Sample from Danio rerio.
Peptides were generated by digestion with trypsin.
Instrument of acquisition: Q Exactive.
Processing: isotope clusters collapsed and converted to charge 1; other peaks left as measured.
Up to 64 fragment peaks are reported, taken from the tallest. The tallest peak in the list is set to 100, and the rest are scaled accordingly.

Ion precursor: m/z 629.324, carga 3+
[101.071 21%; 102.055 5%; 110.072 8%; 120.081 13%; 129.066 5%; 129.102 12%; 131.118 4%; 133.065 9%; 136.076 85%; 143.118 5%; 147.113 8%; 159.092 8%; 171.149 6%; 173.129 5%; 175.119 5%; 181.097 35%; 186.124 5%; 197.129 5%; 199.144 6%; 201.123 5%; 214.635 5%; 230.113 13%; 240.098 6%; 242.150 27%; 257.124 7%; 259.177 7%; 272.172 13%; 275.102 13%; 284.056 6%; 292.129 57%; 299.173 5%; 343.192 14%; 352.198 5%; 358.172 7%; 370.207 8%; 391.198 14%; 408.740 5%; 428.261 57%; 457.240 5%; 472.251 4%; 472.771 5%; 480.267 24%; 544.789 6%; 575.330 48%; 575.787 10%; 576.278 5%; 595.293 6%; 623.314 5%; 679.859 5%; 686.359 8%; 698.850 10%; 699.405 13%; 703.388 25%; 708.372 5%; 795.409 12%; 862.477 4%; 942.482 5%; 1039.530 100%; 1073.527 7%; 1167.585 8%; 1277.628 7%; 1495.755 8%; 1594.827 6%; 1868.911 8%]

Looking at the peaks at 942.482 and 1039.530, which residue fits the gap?
The interval measures 97.048 and matches proline (P), residue mass 97.053.

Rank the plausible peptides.
YQVVTQQPFSLDHAPR, confident

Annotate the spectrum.
101.071  immonium Q
110.072  immonium H
120.081  immonium F
136.076  immonium Y
171.149  int. VV-CO
173.129  int. VT-CO
175.119  y1
199.144  int. VV
201.123  int. VT
230.113  int. TQ
257.124  int. QQ
272.172  y2
275.102  b2-NH3
292.129  b2
358.172  int. TQQ
391.198  b3
457.240  int. VTQQ
472.251  b4-H2O
480.267  y4
575.787  y10-NH3++
595.293  y5
623.314  parent-H2O+++
698.850  y12++
708.372  y6
795.409  y7
942.482  y8
1039.530  y9
1073.527  b9-H2O
1167.585  y10
1277.628  y11-H2O
1495.755  y13
1594.827  y14

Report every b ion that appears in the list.
b2 and b3.